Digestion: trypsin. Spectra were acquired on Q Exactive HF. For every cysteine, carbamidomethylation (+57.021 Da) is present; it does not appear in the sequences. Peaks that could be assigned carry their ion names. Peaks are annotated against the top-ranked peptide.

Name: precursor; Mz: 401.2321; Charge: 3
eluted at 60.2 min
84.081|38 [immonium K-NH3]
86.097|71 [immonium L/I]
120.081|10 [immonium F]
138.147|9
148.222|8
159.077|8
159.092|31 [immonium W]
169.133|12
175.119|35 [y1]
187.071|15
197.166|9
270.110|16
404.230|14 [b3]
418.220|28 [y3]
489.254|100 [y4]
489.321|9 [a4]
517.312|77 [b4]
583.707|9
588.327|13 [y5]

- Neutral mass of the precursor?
  The calculation (m/z − 1.00728) × 3 returns 1200.674 Da.

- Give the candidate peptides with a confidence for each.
  KFQLPVAGWR [high]

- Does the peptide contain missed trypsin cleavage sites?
  1, C-terminal to K1.

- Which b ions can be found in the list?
  b3 and b4.